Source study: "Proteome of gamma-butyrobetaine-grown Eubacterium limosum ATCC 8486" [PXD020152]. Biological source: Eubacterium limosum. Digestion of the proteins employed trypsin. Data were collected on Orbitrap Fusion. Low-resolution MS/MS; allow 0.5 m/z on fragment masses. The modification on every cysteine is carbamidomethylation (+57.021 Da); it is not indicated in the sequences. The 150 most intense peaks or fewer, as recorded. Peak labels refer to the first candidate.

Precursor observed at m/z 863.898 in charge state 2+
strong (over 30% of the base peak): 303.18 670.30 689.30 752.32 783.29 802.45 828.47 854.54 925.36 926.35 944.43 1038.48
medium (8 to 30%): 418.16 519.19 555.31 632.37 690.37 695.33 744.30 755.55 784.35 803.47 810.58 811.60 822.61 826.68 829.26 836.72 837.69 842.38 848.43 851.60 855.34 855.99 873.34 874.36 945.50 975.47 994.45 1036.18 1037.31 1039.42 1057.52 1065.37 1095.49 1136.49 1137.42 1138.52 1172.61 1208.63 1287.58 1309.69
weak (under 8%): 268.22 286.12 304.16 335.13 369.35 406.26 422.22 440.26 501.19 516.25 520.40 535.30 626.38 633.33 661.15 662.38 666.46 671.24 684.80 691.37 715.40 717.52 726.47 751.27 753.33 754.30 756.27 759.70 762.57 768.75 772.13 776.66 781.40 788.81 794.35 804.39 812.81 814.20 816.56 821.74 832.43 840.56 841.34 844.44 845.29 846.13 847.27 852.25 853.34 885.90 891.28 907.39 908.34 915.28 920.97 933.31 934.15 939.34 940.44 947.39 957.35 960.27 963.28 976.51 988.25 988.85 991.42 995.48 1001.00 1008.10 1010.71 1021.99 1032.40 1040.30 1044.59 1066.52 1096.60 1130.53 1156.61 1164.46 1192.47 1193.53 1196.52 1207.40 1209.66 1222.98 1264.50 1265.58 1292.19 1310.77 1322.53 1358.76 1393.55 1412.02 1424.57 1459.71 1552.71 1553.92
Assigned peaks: 335.13 -> y2, 406.26 -> y3, 535.30 -> y4, 695.33 -> y5, 752.32 -> y6, 994.45 -> y8, 1065.37 -> y9, 1136.49 -> y10, 1264.50 -> y11, 662.38 -> b6, 975.47 -> b9, 1552.71 -> b14, 848.43 -> y7-NH3, 715.40 -> b7-H2O, 844.44 -> b8-H2O, 854.54 -> precursor-H2O++, 753.33 -> y6 M+1, 995.48 -> y8 M+1, 1066.52 -> y9 M+1
Sequences that fit: {"TTLFQAAELGCEACR": 0.99}
Mods: only the fixed ones; Molecular formula: C71H115N21O25S2; Calculated monoisotopic mass: 1725.7814 Da; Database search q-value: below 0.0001